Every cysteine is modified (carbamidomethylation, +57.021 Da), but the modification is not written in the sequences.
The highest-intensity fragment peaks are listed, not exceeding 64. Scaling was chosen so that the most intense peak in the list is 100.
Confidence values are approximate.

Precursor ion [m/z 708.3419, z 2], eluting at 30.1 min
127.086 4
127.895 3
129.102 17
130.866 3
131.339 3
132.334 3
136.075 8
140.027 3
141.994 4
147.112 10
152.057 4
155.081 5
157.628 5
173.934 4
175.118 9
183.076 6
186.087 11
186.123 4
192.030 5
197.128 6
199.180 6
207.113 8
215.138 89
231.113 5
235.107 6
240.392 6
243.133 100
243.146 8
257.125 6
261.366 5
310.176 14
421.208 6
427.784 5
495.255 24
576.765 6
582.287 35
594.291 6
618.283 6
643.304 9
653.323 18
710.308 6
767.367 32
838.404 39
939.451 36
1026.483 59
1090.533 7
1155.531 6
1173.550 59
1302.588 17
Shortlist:
- IEFSTANASGQYK 0.99
PTMs: none; Elemental formula: C62H94N16O22; Error: -2.5 ppm; Bond coverage: 11 of 12; Protein: SusC-like TonB-dependent receptor (Fjoh_0185, A5FNK1); Species: Flavobacterium johnsoniae; Observed mass: 1414.669 Da; Order taken from the database: G10-Q11
What each peak is:
127.086 4 unknown
127.895 3 unknown
129.102 17 y1-H2O
130.866 3 unknown
131.339 3 unknown
132.334 3 unknown
136.075 8 imm(Y)
140.027 3 unknown
141.994 4 unknown
147.112 10 y1
152.057 4 unknown
155.081 5 unknown
157.628 5 unknown
173.934 4 unknown
175.118 9 unknown
183.076 6 unknown
186.087 11 int(AN)
186.123 4 unknown
192.030 5 unknown
197.128 6 unknown
199.180 6 unknown
207.113 8 int(FS-CO)
215.138 89 a2
231.113 5 unknown
235.107 6 int(FS)
240.392 6 unknown
243.133 100 b2
243.146 8 unknown
257.125 6 int(ANA)
261.366 5 unknown
310.176 14 y2
421.208 6 y3-NH3
427.784 5 unknown
495.255 24 y4
576.765 6 unknown
582.287 35 y5
594.291 6 unknown
618.283 6 unknown
643.304 9 unknown
653.323 18 y6
710.308 6 unknown
767.367 32 y7
838.404 39 y8
939.451 36 y9
1026.483 59 y10
1090.533 7 unknown
1155.531 6 y11-H2O
1173.550 59 y11
1302.588 17 y12

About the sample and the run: The sample originates from Flavobacterium johnsoniae UW101. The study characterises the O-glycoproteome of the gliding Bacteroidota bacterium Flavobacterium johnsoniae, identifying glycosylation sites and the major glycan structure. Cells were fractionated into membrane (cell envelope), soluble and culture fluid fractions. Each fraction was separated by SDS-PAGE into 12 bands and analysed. Sample conditions: strain: UW101; extract: SDS-PAGE gel bands, trypsin digest. The proteins were cleaved with trypsin. The instrument in this experiment was Orbitrap Fusion Lumos.